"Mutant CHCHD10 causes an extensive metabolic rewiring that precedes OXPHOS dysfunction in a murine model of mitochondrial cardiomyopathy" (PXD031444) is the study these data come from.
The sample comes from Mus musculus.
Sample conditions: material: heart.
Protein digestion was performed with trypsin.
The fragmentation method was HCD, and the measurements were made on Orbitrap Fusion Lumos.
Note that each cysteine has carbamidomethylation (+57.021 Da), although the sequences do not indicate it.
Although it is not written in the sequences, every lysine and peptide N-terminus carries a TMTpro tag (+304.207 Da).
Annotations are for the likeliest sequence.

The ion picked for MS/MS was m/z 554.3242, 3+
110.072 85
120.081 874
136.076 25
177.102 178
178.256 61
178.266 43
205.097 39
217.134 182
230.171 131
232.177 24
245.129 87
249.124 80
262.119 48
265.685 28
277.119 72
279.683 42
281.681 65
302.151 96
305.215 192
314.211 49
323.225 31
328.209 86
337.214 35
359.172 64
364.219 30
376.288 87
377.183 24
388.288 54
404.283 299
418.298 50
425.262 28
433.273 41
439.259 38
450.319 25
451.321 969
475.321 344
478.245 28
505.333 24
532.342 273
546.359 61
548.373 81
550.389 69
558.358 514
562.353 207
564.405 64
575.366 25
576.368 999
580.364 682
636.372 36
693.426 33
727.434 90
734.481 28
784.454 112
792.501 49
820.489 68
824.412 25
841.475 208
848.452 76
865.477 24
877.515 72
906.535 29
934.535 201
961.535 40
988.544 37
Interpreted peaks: {"120.08": "imm(F)", "177.10": "internal FG-CO", "205.10": "internal FG", "217.13": "internal PF-CO", "245.13": "internal PF", "249.12": "internal FE-CO", "262.12": "internal FGG", "277.12": "internal FE", "281.68": "y(2)-H2O^2", "302.15": "internal PFG", "305.22": "intact tag", "359.17": "internal PFGG", "364.22": "y(3)^2", "376.29": "a(1)", "404.28": "b(1)", "451.32": "y(1)", "475.32": "b(2)", "548.37": "a(3)", "558.36": "b(3)-H2O", "562.35": "y(2)-H2O", "576.37": "b(3)", "580.36": "y(2)", "727.43": "y(3)", "784.45": "y(4)", "820.49": "b(5)", "841.48": "y(5)", "877.52": "b(6)", "906.54": "a(7)", "934.54": "b(7)", "988.54": "y(6)"}
Possible peptides:
1. VATPFGGFEK, 0.99
Theoretical neutral mass: 1659.9481 Da
Bonds covered: 9 of 9
Protein match: Myozenin-2 (Myoz2, Q9JJW5)
Residues: 188-197
Protein's organism: Mus musculus
Order taken from the database: none